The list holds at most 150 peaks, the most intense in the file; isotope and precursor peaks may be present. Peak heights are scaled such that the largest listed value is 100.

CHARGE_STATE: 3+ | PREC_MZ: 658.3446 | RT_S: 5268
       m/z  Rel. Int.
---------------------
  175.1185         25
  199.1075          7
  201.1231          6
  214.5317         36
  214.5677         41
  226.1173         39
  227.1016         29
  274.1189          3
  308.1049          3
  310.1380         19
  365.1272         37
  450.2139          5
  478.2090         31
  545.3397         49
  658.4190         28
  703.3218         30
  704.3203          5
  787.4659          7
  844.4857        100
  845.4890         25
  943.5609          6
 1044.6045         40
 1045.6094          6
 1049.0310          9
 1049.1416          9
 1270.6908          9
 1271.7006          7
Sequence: FC[Carbamidomethyl]GLPQPETVGQ[Deamidated]LGTVLR [confident]
Chemical formula: C87H141N23O27S
Error: +1.6 ppm
Cleavages seen: 10 of 17
Observed mass: 1972.012 Da
Residues the ladder does not order: F1-C2, P5-Q6, P7-E8, Q12-L13, G14-L17
Assignments: 175.1185 [y1] | 199.1075 [PE-CO internal] | 201.1231 [TV internal] | 226.1173 [PQ internal] | 227.1016 [PE internal] | 308.1049 [b2] | 365.1272 [b3] | 450.2139 [a4] | 478.2090 [b4] | 545.3397 [y5] | 703.3218 [b6] | 704.3203 [b6+i] | 787.4659 [y7] | 844.4857 [y8] | 845.4890 [y8+i] | 943.5609 [y9] | 1044.6045 [y10] | 1045.6094 [y10+i] | 1270.6908 [y12] | 1271.7006 [y12+i]

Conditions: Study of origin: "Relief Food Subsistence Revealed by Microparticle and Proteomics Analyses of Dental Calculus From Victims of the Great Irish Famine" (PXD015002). Sample source (organism): Homo sapiens. Experimental condition: material: dental calculus (archaeological). The enzyme used for digestion was trypsin. For these measurements the instrument was Q Exactive.